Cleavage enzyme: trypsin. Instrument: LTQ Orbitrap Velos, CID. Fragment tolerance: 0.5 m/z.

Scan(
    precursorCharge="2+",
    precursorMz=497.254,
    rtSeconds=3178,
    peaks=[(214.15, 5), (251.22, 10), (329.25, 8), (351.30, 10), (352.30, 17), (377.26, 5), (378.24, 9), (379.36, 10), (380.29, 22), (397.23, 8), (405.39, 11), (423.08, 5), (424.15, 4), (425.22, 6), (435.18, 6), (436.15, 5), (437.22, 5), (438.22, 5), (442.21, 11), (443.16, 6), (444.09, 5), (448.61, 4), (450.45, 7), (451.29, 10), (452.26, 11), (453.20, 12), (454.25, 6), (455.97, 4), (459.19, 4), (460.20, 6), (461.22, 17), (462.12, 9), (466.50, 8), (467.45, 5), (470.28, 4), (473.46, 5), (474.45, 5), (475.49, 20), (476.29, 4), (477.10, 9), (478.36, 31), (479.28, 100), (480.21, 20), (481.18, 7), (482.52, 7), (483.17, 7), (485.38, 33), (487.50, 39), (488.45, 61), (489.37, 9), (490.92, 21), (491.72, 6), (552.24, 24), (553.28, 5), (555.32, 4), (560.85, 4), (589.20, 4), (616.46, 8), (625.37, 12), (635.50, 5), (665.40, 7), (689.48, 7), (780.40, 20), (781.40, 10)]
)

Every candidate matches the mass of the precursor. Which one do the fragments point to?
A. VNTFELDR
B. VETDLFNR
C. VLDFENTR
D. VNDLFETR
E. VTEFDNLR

D
Compare the matched b and y ions: 3 for A, 1 for B, 2 for C, 8 for D and 2 for E.

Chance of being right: 90%
Peak annotations:
  214.15 b2
  329.25 b3
  405.39 y3
  425.22 b4-NH3
  442.21 b4
  488.45 parent-H2O++
  552.24 y4
  553.28 y4 isotope
  589.20 b5
  665.40 y5
  780.40 y6
  781.40 y6 isotope